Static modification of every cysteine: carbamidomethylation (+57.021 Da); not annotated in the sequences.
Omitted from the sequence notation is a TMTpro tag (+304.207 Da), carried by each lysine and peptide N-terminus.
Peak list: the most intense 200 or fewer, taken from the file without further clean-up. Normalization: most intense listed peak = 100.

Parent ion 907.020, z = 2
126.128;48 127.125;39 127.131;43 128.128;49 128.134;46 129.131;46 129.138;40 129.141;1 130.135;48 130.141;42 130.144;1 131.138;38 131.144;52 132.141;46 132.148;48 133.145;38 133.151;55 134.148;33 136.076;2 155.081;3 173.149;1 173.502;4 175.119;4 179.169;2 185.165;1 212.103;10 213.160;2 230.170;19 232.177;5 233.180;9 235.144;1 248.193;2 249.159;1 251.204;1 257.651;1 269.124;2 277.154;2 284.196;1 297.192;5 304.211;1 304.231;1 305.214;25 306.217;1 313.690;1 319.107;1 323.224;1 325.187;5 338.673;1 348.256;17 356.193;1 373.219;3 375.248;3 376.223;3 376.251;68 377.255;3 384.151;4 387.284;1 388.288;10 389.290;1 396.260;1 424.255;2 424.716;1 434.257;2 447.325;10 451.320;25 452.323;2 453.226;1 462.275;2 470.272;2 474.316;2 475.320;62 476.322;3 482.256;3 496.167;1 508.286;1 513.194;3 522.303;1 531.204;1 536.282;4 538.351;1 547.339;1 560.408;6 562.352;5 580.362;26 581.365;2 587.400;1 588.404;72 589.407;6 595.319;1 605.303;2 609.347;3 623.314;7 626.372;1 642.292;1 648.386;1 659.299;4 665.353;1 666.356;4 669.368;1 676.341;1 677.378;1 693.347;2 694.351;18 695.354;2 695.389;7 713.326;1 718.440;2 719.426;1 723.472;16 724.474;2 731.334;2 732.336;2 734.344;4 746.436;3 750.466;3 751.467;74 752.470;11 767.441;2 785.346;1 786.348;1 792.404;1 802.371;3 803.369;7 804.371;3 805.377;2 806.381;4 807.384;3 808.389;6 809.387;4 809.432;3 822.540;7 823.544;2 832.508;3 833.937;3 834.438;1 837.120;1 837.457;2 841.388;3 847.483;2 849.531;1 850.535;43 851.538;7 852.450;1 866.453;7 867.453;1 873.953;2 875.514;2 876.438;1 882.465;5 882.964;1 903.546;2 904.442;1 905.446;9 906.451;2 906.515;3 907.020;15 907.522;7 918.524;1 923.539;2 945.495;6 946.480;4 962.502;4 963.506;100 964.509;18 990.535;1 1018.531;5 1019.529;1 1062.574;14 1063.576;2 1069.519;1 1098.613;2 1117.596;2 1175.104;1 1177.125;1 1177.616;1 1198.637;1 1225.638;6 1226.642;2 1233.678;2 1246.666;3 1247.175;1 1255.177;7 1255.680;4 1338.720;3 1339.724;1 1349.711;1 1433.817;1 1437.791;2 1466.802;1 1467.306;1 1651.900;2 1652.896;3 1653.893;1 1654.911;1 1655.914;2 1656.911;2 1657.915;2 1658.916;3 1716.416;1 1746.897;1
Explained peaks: reporter (126.128), reporter (127.125), reporter (127.131), reporter (128.128), reporter (128.134), reporter (129.131), reporter (129.138), reporter (129.141), reporter (130.135), reporter (130.141), reporter (130.144), reporter (131.138), reporter (131.144), reporter (132.141), reporter (132.148), reporter (133.145), reporter (133.151), reporter (134.148), imm. Y (136.076), PG internal (155.081), VL-CO internal (185.165), VL internal (213.160), LY-CO internal (249.159), PGN internal (269.124), LY internal (277.154), whole tag (305.214), whole tag+i (306.217), a1 (348.256), VLY internal (376.223), b1 (376.251), b1+i (377.255), PGND internal (384.151), a2 (447.325), y1 (451.320), y1+i (452.323), b2 (475.320), b2+i (476.322), y6^2 (482.256), PGNDE internal (513.194), a3 (560.408), y2-H2O (562.352), y2 (580.362), y2+i (581.365), b3 (588.404), b3+i (589.407), y3-H2O (677.378), y3 (695.389), a4 (723.472), a4+i (724.474), b4 (751.467), b4+i (752.470), y4-NH3 (792.404), y4 (809.432), a5 (822.540), a5+i (823.544), b5 (850.535), b5+i (851.538), y5 (866.453), y5+i (867.453), precursor^2 (907.020), precursor^2+i (907.522), y6-H2O (945.495), y6-NH3 (946.480), y6 (963.506), y6+i (964.509), y7 (1062.574), y7+i (1063.576), y8 (1225.638), y8+i (1226.642), b9 (1233.678), y9 (1338.720), y9+i (1339.724), y10 (1437.791)
Match: AVLYVPGNDEK
Est. probability: 99%
Modified residues: only the fixed ones
Theoretical neutral mass: 1812.0278 Da
Explained intensity: 81%
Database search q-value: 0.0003
Protein match: Citramalyl-CoA lyase, mitochondrial (Clybl, Q5I0K3)
Position in protein: 45-55
Protein's organism: Rattus norvegicus

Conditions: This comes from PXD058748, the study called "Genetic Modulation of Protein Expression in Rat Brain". This sample is of Rattus norvegicus origin. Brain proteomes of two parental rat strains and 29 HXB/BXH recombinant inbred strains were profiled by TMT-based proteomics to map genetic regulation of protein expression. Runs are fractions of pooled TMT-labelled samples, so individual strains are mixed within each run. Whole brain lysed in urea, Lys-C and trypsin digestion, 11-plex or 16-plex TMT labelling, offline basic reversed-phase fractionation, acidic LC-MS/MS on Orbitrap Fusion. The protease used was trypsin. Which instrument and fragmentation? Orbitrap Fusion and HCD.